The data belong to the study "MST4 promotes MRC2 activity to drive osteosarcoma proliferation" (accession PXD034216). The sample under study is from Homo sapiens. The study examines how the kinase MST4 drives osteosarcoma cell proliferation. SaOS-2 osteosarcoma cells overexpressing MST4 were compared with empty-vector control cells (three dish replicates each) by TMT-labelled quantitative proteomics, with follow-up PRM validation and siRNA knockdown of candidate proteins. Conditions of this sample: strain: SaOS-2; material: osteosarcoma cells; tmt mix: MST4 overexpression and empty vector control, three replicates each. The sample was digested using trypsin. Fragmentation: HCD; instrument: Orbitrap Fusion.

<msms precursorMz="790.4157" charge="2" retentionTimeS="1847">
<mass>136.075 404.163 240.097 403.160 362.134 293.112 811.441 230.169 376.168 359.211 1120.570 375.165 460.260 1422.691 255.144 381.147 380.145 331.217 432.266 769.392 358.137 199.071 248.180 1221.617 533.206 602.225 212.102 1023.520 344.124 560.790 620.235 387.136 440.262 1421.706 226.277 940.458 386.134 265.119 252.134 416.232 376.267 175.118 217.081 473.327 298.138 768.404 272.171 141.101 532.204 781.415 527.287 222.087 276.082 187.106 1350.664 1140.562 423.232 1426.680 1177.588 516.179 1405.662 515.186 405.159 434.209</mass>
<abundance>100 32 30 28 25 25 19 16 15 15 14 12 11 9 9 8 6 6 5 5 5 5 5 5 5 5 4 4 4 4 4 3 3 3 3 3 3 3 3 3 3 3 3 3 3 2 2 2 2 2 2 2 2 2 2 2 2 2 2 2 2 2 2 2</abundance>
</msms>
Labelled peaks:
175.118	y1
272.171	y2
440.262	y4
527.287	y5
811.441	y8
1023.520	y10
1120.570	y11
560.790	y11++
1221.617	y12
359.211	b1
460.260	b2
769.392	b5
940.458	b7
1140.562	b9
255.144	y2-NH3
423.232	y4-NH3
331.217	a1
432.266	a2
781.415	p-H2O++
230.169	whole tag
Sequence: [TMT6plex]-ETPPN[Deamidated]GNLSPAPR
How sure: high
Chemical formula: C65[13C]4H111N18[15N]O23 | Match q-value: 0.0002 | Protein's organism: Homo sapiens | Measured neutral mass: 1578.817 Da | Order not fixed by the main ion series: P4-N5, G6-N7, P10-A11